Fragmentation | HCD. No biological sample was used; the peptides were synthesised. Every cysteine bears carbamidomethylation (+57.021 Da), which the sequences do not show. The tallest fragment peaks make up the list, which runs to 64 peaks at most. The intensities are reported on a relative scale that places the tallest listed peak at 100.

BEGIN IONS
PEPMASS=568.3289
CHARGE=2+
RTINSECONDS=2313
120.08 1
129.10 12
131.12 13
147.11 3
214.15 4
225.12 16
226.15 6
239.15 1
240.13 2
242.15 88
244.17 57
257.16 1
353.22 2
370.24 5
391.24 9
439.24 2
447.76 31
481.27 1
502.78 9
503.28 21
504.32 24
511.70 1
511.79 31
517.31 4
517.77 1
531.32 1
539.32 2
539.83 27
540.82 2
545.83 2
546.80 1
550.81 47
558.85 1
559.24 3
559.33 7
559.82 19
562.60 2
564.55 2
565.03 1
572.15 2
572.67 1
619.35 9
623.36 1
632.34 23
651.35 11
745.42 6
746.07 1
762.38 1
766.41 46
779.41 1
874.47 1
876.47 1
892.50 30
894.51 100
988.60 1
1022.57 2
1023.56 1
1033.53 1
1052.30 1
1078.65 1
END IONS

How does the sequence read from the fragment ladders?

The neutral mass calculated from the precursor m/z 568.3289 and charge 2+ is 1134.643 Da.

Here is the y series, read from the C-terminus and starting from water plus a proton (19.018):
y1 147.11: +128.09 = K
y2 244.17: +97.06 = P
y3 391.24: +147.07 = F
y4 504.32: +113.08 = L/I
y5 619.35: +115.03 = D
y6 766.41: +147.06 = F
y7 894.51: +128.10 = K
y8 1022.57: +128.06 = Q
Beyond the last y ion, up to the whole peptide (MH+): 113.08 = L/I

b series, reading in from the N-terminus, initial value a proton (1.007):
b2 242.15: +241.14 = maybe L/I + Q; order not shown
b3 370.24: +128.09 = K
b4 517.31: +147.07 = F
b5 632.34: +115.03 = D
b6 745.42: +113.08 = L/I
b7 892.50: +147.08 = F
From the last b ion up to MH+ less water: 225.14 = maybe K + P; order not shown

LQKFDLFPK matches; calculated mass 1134.644 Da. Caveat: nothing in these steps tells L from I.

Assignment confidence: 0.99
Annotated peaks:
y1 147.11
y2 244.17
y3 391.24
y4 504.32
y5 619.35
y6 766.41
y7 894.51
y7 2+ 447.76
y8 1022.57
y8 2+ 511.79
b2 242.15
b3 370.24
b4 517.31
b5 632.34
b6 745.42
b7 892.50
y1-H2O 129.10
y2-H2O 226.15
y7-NH3 2+ 439.24
y8-H2O 2+ 502.78
y8-NH3 2+ 503.28
b2-NH3 225.12
b3-NH3 353.22
a2 214.15
p-H2O 2+ 559.33
p-NH3 2+ 559.82
int QK 257.16
imm. F 120.08